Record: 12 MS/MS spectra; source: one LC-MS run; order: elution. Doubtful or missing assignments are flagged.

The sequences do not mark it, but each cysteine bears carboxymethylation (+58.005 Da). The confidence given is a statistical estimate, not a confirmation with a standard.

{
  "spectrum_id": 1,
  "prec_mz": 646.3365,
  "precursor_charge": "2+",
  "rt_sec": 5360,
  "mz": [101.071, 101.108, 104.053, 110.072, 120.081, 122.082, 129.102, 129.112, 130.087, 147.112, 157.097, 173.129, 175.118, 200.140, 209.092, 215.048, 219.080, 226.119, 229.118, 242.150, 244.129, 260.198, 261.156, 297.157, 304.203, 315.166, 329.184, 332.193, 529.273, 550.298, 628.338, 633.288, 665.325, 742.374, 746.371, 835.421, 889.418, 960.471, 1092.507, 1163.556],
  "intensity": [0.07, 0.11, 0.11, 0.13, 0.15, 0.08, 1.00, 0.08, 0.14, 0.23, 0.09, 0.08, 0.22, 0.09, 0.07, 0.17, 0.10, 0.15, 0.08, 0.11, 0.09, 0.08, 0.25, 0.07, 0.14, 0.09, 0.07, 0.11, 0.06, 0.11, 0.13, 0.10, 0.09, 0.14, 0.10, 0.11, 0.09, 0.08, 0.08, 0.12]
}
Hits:
  KAEQGLDFAANK (very strong)
Intensity explained: 57%
Peak identities: 147.112 y1, 261.156 y2, 332.193 y3, 550.298 y5, 665.325 y6, 835.421 y8, 1163.556 y11, 200.140 b2, 329.184 b3, 742.374 b7, 960.471 b9, 129.102 y1-H2O, 130.087 y1-NH3, 244.129 y2-NH3, 315.166 y3-NH3, 101.108 a1, 101.071 immonium Q, 120.081 immonium F

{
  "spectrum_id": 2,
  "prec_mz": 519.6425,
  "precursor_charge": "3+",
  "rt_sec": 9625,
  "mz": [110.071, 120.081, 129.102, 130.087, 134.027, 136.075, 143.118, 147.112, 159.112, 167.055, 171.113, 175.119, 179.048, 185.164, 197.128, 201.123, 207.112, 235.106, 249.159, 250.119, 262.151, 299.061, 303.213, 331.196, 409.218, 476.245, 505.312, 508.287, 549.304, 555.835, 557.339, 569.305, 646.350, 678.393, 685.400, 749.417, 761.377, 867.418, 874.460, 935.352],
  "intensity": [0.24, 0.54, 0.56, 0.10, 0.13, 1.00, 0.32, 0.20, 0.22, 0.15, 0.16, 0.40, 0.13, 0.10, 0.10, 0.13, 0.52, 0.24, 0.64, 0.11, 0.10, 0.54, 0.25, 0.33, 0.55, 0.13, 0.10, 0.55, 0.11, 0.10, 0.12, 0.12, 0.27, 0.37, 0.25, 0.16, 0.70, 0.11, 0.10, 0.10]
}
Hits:
  SFLVTPVKPAVDRK (strong)
Intensity explained: 26%
Peak identities: 147.112 y1, 303.213 y2, 685.400 y6, 505.312 y9++, 555.835 y10++, 235.106 b2, 129.102 y1-H2O, 130.087 y1-NH3, 207.112 a2, 120.081 immonium F
Probably co-isolated: DKSDSDTEGLVFSR, charge 3, m/z 519.24; its peaks: 175.119 y1, 262.151 y2, 409.218 y3, 508.287 y4, 678.393 y6, 935.352 b9

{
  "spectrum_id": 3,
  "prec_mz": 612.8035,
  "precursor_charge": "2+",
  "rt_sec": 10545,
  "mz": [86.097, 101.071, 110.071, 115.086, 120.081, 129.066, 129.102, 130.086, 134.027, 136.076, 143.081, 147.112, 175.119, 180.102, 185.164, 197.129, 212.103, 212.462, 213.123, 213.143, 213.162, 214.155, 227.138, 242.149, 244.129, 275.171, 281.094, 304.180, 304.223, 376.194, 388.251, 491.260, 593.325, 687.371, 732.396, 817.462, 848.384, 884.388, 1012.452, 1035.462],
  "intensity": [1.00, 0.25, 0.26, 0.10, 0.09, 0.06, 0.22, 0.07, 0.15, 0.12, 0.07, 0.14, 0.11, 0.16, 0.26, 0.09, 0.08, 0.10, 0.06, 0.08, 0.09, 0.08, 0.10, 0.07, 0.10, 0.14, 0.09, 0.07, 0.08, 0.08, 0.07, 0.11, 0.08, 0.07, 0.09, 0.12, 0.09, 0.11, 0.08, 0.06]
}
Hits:
  VIQSCFLSNR (strong)
Intensity explained: 39%
Peak identities: 175.119 y1, 376.194 y3, 884.388 y7, 1012.452 y8, 213.162 b2, 185.164 a2, 86.097 immonium L/I, 101.071 immonium Q, 120.081 immonium F

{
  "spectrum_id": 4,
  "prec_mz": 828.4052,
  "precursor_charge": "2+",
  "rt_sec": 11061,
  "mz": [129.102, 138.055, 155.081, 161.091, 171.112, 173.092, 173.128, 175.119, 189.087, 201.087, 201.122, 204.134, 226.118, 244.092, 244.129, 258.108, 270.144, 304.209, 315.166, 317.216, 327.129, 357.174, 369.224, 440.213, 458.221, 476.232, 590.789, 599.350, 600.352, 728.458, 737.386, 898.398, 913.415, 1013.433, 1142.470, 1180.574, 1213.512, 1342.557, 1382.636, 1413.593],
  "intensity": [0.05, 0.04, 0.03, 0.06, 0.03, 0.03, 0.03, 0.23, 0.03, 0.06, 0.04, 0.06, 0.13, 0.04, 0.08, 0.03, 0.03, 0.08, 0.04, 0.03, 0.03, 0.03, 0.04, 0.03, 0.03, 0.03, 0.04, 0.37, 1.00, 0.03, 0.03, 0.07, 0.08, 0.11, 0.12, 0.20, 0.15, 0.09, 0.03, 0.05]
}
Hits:
  SSSLTPGIGGPDSMPPR (strong)
Intensity explained: 19%
Peak identities: 175.119 y1, 369.224 y3, 913.415 y9, 1180.574 y12, 590.789 y12++, 476.232 b5, 244.092 b3-H2O, 357.174 b4-H2O, 458.221 b5-H2O
Probably co-isolated: GSVAEAEDCYNTALR, charge 2, m/z 828.86; its peaks: 244.129 b3, 315.166 b4, 737.386 y6, 1013.433 y8, 1142.470 y9, 1213.512 y10, 1342.557 y11, 1413.593 y12

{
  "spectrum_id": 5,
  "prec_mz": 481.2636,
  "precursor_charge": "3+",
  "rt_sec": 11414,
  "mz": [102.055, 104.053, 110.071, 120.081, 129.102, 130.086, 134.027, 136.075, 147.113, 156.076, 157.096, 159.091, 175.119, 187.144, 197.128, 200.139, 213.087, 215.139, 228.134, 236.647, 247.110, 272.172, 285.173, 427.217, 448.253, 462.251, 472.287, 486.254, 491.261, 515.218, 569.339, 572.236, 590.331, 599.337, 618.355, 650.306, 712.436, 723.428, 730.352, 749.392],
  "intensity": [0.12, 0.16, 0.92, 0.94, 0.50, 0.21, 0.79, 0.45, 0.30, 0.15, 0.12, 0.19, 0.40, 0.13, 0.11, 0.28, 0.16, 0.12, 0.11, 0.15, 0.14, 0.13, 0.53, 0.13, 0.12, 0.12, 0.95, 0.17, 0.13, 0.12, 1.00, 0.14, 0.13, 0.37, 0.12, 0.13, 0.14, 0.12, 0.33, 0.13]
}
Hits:
  DKELLICPPVTR (very strong)
Intensity explained: 36%
Peak identities: 175.119 y1, 472.287 y4, 236.647 y4++, 569.339 y5, 285.173 y5++, 730.352 y6, 486.254 b4, 599.337 b5, 228.134 y4-NH3++, 102.055 immonium E

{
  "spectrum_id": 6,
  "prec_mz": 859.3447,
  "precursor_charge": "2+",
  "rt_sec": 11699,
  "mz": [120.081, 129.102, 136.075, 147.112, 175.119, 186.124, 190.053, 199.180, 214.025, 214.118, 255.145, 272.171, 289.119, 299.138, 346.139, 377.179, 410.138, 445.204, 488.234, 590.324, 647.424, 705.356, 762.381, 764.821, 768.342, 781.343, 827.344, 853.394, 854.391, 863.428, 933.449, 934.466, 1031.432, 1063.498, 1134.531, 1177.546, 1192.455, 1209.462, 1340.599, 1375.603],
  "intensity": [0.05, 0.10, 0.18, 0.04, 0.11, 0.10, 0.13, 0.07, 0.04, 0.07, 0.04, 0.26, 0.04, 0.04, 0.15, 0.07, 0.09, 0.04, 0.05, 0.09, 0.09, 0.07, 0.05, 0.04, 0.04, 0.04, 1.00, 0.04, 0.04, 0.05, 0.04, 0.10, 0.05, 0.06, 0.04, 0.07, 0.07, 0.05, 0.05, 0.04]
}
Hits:
  (ac)-M(ox)YGVCGCCGALRPR (strong)
Intensity explained: 58%
Peak identities: 175.119 y1, 272.171 y2, 764.821 y13++, 190.053 b1, 410.138 b3, 255.145 y2-NH3, 1031.432 y9-NH3, 1192.455 y10-NH3, 289.119 b2-CH4SO, 346.139 b3-CH4SO, 445.204 b4-CH4SO, 827.344 p-CH4SO++, 136.075 immonium Y

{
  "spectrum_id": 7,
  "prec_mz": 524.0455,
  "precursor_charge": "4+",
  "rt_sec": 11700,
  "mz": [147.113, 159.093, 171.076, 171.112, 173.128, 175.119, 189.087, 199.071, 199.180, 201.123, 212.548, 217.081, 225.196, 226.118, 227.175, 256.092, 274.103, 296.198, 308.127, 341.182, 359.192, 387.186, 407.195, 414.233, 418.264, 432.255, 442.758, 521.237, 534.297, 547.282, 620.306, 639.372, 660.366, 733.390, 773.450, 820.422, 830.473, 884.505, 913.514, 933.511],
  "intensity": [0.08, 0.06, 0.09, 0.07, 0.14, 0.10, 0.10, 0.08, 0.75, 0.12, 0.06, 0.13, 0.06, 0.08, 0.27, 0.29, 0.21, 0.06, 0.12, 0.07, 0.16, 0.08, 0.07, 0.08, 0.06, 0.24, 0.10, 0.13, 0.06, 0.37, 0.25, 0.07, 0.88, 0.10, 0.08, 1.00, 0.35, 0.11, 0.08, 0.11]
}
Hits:
  KREETVVAPGAAPDDLALLK (weak)
Peak identities: 147.113 y1, 884.505 y8, 442.758 y8++, 913.514 b8, 534.297 b10++
Probably co-isolated: LLSIVNVCK, charge 2, m/z 523.80; its peaks: 227.175 b2, 308.127 y2, 407.195 y3, 521.237 y4, 620.306 y5, 733.390 y6, 820.422 y7, 933.511 y8

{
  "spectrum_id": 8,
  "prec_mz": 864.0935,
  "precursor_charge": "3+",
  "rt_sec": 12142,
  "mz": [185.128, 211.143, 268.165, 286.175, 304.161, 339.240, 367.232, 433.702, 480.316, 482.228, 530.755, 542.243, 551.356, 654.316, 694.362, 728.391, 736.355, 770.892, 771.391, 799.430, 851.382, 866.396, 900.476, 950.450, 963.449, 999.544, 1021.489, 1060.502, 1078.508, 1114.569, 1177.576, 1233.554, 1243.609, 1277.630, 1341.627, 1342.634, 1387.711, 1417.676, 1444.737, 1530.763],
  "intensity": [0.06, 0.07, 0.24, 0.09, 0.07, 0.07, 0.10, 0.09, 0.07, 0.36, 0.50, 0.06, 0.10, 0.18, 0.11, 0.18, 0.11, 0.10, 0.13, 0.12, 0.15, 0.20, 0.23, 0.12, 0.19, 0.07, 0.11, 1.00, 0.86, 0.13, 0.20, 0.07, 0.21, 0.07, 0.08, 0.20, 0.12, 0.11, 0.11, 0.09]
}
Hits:
  SSSTGNLLDKDDLAIPPPDYGATSR (strong)
Intensity explained: 46%
Peak identities: 654.316 y6, 866.396 y8, 433.702 y8++, 963.449 y9, 482.228 y9++, 1060.502 y10, 530.755 y10++, 1114.569 y21++, 1233.554 b12, 1417.676 b14, 1530.763 b15, 1243.609 y24-NH3++, 185.128 internal LA, 211.143 internal IP
Probably co-isolated: AVLGPLVGAVDQGTSSTR, charge 2, m/z 864.47; its peaks: 551.356 b6, 736.355 y7, 851.382 y8, 950.450 y9, 1021.489 y10, 1078.508 y11, 1177.576 y12, 1387.711 y14, 1444.737 y15

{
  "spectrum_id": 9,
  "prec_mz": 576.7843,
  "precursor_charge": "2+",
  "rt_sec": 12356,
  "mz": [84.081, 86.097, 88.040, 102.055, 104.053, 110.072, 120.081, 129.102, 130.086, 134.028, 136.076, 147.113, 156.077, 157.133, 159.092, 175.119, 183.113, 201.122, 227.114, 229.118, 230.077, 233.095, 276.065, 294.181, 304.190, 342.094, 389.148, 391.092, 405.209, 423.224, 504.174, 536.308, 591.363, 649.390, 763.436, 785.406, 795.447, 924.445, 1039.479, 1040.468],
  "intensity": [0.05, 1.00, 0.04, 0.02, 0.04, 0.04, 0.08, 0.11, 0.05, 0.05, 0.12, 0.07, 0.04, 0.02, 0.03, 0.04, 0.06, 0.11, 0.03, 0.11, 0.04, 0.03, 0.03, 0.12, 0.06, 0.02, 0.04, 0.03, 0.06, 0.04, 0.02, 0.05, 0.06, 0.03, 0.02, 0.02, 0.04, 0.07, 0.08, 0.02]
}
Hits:
  IDCNLLEFK (very strong)
Intensity explained: 75%
Peak identities: 147.113 y1, 294.181 y2, 423.224 y3, 536.308 y4, 649.390 y5, 763.436 y6, 924.445 y7, 1039.479 y8, 229.118 b2, 504.174 b4, 129.102 y1-H2O, 130.086 y1-NH3, 405.209 y3-H2O, 201.122 a2, 276.065 internal CN, 389.148 internal CNL, 391.092 internal DCN, 84.081 immonium K-NH3, 86.097 immonium L/I, 88.040 immonium D, 102.055 immonium E, 120.081 immonium F

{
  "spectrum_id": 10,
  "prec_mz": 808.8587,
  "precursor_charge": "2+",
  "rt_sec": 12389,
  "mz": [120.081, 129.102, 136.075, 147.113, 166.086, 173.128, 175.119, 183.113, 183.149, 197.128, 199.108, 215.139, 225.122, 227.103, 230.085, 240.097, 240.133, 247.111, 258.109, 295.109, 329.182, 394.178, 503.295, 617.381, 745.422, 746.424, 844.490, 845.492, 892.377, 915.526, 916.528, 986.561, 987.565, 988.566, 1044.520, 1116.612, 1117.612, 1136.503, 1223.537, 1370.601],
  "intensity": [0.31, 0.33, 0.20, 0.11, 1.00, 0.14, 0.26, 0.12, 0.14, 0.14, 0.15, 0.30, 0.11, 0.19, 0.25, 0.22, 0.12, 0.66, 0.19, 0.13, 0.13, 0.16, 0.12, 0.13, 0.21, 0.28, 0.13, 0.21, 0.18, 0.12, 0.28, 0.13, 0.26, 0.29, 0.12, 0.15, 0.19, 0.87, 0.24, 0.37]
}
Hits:
  VM(ox)FSPFGQIEECR (strong)
Intensity explained: 33%
Peak identities: 175.119 y1, 892.377 y7, 1136.503 y9, 1223.537 y10, 1370.601 y11, 247.111 b2, 394.178 b3, 183.113 b2-CH4SO, 120.081 immonium F
Probably co-isolated: EIEQEAAVELSQLR, charge 2, m/z 807.92; its peaks: 503.295 y4, 745.422 y6, 844.490 y7, 915.526 y8, 986.561 y9

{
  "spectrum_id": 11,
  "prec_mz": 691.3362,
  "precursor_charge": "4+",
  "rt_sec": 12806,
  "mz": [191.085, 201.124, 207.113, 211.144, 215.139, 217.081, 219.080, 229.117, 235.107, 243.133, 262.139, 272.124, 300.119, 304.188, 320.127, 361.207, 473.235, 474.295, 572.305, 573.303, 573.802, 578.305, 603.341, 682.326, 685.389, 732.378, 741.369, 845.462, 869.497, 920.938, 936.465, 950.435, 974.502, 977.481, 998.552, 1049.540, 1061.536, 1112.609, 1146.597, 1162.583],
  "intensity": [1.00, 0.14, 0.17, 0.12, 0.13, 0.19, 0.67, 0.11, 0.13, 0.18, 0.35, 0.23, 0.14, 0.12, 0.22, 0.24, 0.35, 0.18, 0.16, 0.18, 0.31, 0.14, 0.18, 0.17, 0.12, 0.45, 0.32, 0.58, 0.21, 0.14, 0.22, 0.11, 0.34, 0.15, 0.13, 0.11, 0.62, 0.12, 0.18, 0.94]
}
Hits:
  TSTDFSAVIKQELEDNDKYQQFR (weak)
Peak identities: 578.305 y4, 741.369 y5, 920.938 y14++, 977.481 y15++, 272.124 b3-H2O, 262.139 a3
Probably co-isolated: SMTSELEELVDK, charge 2, m/z 690.83; its peaks: 219.080 b2, 320.127 b3, 361.207 y3, 474.295 y4, 732.378 y6, 845.462 y7, 974.502 y8, 1061.536 y9, 1162.583 y10

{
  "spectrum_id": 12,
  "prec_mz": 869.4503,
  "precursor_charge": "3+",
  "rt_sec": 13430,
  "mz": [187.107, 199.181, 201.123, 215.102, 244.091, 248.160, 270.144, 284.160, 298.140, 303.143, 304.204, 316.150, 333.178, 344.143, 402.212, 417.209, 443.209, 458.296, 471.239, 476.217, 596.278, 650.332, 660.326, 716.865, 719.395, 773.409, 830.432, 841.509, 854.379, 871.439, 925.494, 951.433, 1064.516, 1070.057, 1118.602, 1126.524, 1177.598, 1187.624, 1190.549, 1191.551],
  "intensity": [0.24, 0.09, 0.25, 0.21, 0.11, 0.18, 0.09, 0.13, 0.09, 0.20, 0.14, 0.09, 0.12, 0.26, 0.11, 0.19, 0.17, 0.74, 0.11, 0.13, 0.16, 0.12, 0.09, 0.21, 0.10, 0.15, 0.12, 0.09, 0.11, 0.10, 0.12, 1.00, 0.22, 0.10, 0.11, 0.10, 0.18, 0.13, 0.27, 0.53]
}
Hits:
  DVEVLEGKPIYVDCFGNLVPLTK (strong)
Intensity explained: 27%
Peak identities: 248.160 y2, 458.296 y4, 841.509 y8, 215.102 b2, 344.143 b3, 443.209 b4, 1187.624 y21-H2O++, 187.107 a2, 316.150 a3

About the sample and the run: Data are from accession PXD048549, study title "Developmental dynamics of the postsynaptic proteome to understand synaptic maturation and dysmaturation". The study's record names Callithrix jacchus and Mus musculus. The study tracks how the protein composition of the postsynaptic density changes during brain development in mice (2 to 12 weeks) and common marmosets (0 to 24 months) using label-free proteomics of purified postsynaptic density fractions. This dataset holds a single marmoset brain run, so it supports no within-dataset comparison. Sample details: health: normal; time: adult; extract: postsynaptic density fraction. The enzyme used for digestion was trypsin. MS2 spectra: HCD, acquired on Q Exactive HF-X.